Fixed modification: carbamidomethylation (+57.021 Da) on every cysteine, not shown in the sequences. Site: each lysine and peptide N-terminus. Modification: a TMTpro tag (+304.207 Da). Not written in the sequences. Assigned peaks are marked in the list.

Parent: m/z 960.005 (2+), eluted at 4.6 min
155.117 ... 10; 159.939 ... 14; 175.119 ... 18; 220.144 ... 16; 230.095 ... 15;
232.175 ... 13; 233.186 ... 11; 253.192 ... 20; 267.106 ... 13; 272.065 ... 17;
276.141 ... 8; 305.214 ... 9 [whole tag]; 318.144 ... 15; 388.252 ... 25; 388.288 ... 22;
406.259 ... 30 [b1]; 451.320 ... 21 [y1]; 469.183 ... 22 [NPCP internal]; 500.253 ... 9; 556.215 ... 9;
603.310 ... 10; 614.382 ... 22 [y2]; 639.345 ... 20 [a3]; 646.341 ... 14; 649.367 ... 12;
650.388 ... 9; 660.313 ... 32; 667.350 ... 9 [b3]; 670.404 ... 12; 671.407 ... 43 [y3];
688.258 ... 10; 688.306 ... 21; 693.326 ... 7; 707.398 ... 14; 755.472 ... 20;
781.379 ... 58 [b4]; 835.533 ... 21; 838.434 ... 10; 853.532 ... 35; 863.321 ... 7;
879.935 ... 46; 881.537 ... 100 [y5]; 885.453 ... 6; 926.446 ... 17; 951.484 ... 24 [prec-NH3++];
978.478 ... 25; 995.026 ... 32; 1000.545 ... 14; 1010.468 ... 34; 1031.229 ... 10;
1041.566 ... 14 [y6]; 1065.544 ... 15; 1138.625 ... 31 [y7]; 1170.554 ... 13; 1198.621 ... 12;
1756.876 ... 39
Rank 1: TTCNPCPLGYK - 99%
PTMs: only the fixed ones
Chemical formula: C71[13C]14H137N17[15N]4O24S2
Calculated mass: 1917.9938 Da
Intensity explained: 35%
Neutral mass: 1917.995 Da
Order taken from the database: T2-C3, P7-L8

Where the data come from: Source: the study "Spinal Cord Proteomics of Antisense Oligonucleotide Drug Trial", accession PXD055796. Organism(s): Homo sapiens. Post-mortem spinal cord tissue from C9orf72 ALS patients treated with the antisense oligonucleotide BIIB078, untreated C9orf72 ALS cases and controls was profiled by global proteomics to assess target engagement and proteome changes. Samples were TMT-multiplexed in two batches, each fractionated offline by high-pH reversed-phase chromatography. The sample: run type: fraction series; material: spinal cord tissue; extract: high-pH reversed-phase peptide fraction; fraction: 05. Digestion: trypsin. Acquisition details: instrument Orbitrap Astral, fragmentation HCD.